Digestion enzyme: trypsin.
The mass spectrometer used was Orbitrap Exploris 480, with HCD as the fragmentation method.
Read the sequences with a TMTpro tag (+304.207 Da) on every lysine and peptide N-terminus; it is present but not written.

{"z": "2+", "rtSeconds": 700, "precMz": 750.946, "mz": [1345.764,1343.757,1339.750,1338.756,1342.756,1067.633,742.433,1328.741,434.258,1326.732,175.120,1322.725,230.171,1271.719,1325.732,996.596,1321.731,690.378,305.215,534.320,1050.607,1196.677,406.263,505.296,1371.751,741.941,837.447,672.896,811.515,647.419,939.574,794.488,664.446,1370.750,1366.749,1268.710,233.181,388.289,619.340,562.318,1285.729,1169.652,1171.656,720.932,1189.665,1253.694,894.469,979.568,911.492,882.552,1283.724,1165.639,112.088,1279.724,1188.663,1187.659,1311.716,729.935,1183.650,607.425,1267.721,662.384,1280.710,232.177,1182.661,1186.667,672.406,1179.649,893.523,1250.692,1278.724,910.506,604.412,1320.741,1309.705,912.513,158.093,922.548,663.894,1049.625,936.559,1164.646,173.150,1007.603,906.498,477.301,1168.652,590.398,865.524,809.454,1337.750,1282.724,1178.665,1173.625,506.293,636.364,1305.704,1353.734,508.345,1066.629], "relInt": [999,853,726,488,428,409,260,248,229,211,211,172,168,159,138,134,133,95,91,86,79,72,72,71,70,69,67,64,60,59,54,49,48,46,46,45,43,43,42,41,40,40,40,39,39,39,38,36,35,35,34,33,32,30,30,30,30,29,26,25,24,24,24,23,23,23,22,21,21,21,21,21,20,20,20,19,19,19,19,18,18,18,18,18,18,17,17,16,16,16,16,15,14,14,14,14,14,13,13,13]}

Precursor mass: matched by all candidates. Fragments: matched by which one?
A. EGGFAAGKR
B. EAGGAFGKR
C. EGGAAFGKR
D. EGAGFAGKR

Choice B, EAGGAFGKR. Totals of matched b and y ions: 10 for A, 18 for B, 15 for C and 13 for D.

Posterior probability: 99%
Peak labels:
112.09	immonium R-NH3
158.09	y1-NH3
175.12	y1
305.22	intact tag
406.26	y4^2
434.26	b1
477.30	a2
505.30	b2
534.32	y8^2
562.32	b3
590.40	y2-NH3
607.43	y2
619.34	b4
647.42	y3-NH3
662.38	a5
663.89	b8^2
664.45	y3
690.38	b5
741.94	p-H2O^2
742.43	p-NH3^2
794.49	y4-NH3
809.45	a6
811.52	y4
837.45	b6
865.52	y5-NH3
882.55	y5
894.47	b7
922.55	y6-NH3
939.57	y6
979.57	y7-NH3
996.60	y7
1050.61	y8-NH3
1067.63	y8